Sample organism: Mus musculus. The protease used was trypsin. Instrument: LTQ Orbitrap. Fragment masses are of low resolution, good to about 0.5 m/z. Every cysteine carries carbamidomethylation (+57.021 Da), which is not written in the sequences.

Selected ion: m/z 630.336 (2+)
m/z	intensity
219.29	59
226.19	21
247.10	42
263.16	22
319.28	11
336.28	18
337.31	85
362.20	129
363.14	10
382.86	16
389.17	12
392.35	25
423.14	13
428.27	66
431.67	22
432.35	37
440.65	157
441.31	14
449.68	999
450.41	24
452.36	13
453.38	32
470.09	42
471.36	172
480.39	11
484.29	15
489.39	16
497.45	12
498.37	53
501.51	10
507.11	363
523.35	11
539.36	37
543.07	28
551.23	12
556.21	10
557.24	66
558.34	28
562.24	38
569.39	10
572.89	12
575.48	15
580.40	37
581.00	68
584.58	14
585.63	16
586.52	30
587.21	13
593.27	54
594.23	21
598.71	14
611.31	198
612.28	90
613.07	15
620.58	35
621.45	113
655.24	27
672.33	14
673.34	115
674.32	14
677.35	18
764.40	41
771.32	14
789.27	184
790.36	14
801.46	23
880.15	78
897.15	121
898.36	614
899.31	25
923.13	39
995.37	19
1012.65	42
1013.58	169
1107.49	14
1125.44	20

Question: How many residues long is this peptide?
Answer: Number of residues: 11.

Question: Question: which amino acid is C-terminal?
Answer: K = lysine.

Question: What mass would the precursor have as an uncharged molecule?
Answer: That works out to 1258.657 Da: (m/z − 1.00728) × 2.

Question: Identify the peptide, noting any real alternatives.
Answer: VFDPQSDK(+6.02)PSK(+6.02), probability 99%

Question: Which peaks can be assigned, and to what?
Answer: a2 219.29, b2 247.10, y3 or y6^2 337.31, b3 362.20, b3+i 363.14, y8-18^2 440.65, y8^2 449.68, y4 471.36, y9^2 507.11, y10^2 581.00, y5 586.52, prec-18^2 621.45, y6-18 655.24, y6 673.34, b7 789.27, b7+i 790.36, y7 801.46, y8 898.36, y8+i 899.31, y9 1013.58

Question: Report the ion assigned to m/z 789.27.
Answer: The signal at m/z 789.27 corresponds to b7, namely the first 7 residues (VFDPQSD), charge 1+.

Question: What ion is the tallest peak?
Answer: m/z 449.68 is identified as y8^2, representing the last 8 residues (PQSDKPSK), charge 2+.